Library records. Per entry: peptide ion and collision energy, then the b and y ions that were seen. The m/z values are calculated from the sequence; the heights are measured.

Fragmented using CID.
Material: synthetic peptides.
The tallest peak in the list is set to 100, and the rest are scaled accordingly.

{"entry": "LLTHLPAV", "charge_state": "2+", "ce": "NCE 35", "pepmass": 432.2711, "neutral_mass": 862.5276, "mass_to_charge": [189.123,227.175,286.176,328.223,338.213,373.732,375.729,399.260,465.282,536.319,578.366,637.367,675.419,746.456,750.451], "height": [8.04,25.29,31.03,1.15,8.04,43.68,3.45,8.04,6.90,2.30,35.62,85.06,12.65,100.00,6.90], "ann": ["y2","b2","y3","b3","b6^2","b7^2","y7^2","y4","b4","y5","b5","y6","b6","b7","y7"]}

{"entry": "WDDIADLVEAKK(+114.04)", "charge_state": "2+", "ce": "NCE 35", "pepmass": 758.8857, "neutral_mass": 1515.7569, "mass_to_charge": [261.156,302.114,389.251,401.245,417.140,460.288,494.277,530.225,550.819,589.330,601.262,608.333,628.812,665.846,688.399,716.289,801.483,829.373,916.510,928.441,987.547,1057.484,1100.631,1128.521,1215.658,1256.616,1330.685], "height": [20.00,7.00,24.00,4.00,31.01,46.00,2.00,18.99,1.00,93.02,20.00,14.00,3.00,5.00,87.01,26.00,54.00,23.00,71.00,31.01,100.00,12.00,14.00,12.00,16.00,11.00,3.00], "ann": ["y1","b2","y2","y6^2","b3","y3","y8^2","b4","y9^2","y4","b5","y10^2","b11^2","y11^2","y5","b6","y6","b7","y7","b8","y8","b9","y9","b10","y10","b11","y11"]}

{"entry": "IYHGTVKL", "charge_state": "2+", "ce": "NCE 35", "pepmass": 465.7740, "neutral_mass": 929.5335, "mass_to_charge": [260.197,277.155,327.700,336.179,359.265,400.227,409.232,414.214,460.313,471.235,517.334,572.283,654.393,671.351,799.446,817.457], "height": [10.00,12.00,100.00,1.00,5.00,54.98,52.98,30.00,2.00,1.00,34.01,4.00,77.00,50.00,12.00,10.00], "ann": ["y2","b2","y6^2","b6^2","y3","b7^2","y7^2","b3","y4","b4","y5","b5","y6","b6","b7","y7"]}

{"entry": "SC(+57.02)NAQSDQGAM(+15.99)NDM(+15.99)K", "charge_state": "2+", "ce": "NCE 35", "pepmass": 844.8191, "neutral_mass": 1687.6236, "mass_to_charge": [248.070,294.148,362.113,399.660,409.175,433.150,523.218,561.209,628.748,648.241,664.266,670.253,721.288,741.291,763.268,798.312,801.303,891.326,926.371,948.348,1019.385,1041.398,1128.430,1166.420,1256.488,1280.463,1327.525,1395.490,1441.568,1542.525], "height": [9.88,18.52,12.35,1.23,13.57,40.75,20.98,22.22,2.47,11.11,12.35,41.97,35.79,24.69,43.21,100.00,3.70,22.22,49.39,9.88,16.05,44.43,95.07,17.29,38.28,11.11,23.46,27.15,7.41,4.94], "ann": ["b2","y2","b3","y7^2","y3","b4","y4","b5","y11^2","b6","y12^2","y5","y13^2","y6","b7","y7","y14^2","b8","y8","b9","b10","y9","y10","b11","y11","b12","y12","b13","y13","b14"]}

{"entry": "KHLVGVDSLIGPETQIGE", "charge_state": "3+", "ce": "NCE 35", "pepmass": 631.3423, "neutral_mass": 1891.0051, "mass_to_charge": [205.082,318.166,475.277,531.819,560.330,673.377,723.901,773.368,787.930,830.389,844.473,872.983,943.473,949.547], "height": [6.00,5.00,6.00,30.00,6.00,3.00,3.00,3.00,35.01,15.00,100.00,42.99,2.00,2.00], "ann": ["y2","y3","b9^2","b10^2","b11^2","b13^2","b14^2","y7","b15^2","y8","b16^2","b17^2","y9","b9"]}

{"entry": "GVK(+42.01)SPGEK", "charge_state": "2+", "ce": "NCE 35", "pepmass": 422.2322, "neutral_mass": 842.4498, "mass_to_charge": [147.113,157.097,207.621,256.147,259.134,276.155,284.658,327.203,333.177,344.187,349.179,393.721,414.235,430.230,511.287,517.262,568.309,687.367,697.352], "height": [9.00,17.00,3.00,2.00,2.00,5.00,3.00,50.98,2.00,100.00,1.00,27.00,45.00,18.99,16.00,81.01,1.00,75.98,14.00], "ann": ["y1","b2","b4^2","b5^2","y5^2","y2","b6^2","b3","y3","y6^2","b7^2","y7^2","b4","y4","b5","y5","b6","y6","b7"]}

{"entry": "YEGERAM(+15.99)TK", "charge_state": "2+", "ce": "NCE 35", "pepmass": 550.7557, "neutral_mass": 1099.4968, "mass_to_charge": [248.160,293.113,404.703,469.224,479.177,622.334,635.278,808.398,853.351,954.399], "height": [14.28,35.72,100.00,14.28,7.14,21.42,7.14,64.31,14.28,14.28], "ann": ["y2","b2","y7^2","y8^2","b4","y5","b5","y7","b7","b8"]}

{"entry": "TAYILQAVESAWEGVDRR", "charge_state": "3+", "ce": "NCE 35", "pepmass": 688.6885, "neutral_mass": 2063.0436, "mass_to_charge": [331.220,336.155,449.239,538.268,545.315,562.324,602.337,652.323,751.871,761.419,808.413,864.955,946.487,982.005], "height": [2.00,9.00,5.00,4.00,1.00,4.00,3.00,10.00,33.01,1.00,73.00,43.99,100.00,2.00], "ann": ["y2","b3","b4","y9^2","y4","b5","y5","y11^2","y13^2","b7","y14^2","y15^2","y16^2","y17^2"]}